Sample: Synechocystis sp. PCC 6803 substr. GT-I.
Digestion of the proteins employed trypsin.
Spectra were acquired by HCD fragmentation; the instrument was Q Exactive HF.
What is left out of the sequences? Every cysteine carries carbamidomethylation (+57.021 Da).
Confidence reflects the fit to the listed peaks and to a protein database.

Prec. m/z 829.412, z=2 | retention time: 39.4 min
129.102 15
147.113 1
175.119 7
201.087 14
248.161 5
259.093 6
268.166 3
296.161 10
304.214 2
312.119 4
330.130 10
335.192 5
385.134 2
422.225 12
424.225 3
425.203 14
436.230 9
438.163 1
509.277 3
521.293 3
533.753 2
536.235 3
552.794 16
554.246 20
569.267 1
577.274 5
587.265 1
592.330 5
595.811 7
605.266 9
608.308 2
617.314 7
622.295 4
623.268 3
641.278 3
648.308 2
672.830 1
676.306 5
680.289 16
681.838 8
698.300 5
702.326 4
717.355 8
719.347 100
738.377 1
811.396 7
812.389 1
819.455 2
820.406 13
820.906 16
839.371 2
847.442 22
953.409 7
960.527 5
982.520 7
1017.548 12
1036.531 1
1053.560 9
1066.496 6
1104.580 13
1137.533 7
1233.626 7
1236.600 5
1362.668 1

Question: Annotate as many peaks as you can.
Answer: y1 = 175.119 | internal AE = 201.087 | internal EE = 259.093 | a3 = 268.166 | b3 = 296.161 | internal AEE-H2O = 312.119 | internal AEE = 330.130 | y7 2+ = 424.225 | b4 = 425.203 | y3 = 436.230 | y9 2+ = 509.277 | b5-H2O = 536.235 | y10 2+ = 552.794 | b5 = 554.246 | y5-NH3 = 605.266 | y11-H2O 2+ = 608.308 | y11 2+ = 617.314 | y5 = 622.295 | b6-H2O = 623.268 | b6 = 641.278 | y12-H2O 2+ = 672.830 | b7-H2O = 680.289 | y12 2+ = 681.838 | b7 = 698.300 | y6-NH3 = 702.326 | y13 2+ = 717.355 | y6 = 719.347 | precursor-H2O 2+ = 820.406 | precursor-NH3 2+ = 820.906 | y7 = 847.442 | y8 = 960.527 | y9 = 1017.548 | b10 = 1036.531 | y10 = 1104.580 | y11 = 1233.626 | y12 = 1362.668

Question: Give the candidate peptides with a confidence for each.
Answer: (pyro)-QIAEESGLKPGEFNR
Probability correct: 99%

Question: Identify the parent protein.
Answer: Slr1218 protein (slr1218, P73461), residues 120 to 134.

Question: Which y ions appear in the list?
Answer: y1, y3, y5, y6, y7, y8, y9, y10, y11, y12 and y13.